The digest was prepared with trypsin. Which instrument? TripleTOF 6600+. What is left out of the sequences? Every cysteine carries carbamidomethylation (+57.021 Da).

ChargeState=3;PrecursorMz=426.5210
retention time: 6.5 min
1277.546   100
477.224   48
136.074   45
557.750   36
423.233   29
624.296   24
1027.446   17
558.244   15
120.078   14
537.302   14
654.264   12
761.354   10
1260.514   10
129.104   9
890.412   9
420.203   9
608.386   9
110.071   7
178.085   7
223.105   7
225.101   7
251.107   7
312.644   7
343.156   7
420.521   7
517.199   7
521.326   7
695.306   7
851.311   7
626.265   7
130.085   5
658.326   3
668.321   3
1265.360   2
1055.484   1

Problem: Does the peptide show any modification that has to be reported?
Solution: No, none.

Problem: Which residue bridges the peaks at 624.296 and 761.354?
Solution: The observed gap, 137.058, agrees with the residue mass of histidine (H), 137.059.

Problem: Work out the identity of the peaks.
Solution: y3 420.203 | y4 477.224 | y5 624.296 | y5++ 312.644 | y6 761.354 | y8 1027.446 | y8+++ 343.156 | y9++ 557.750 | b2 251.107 | b4 517.199 | b5 654.264 | a2 223.105 | a5 626.265 | precursor-H2O+++ 420.521 | precursor 1277.546 | Imm-H 110.071 | Imm-F 120.078 | Imm-Y 136.074

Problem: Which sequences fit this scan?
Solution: YSHEHFGMNR
Probability: 99%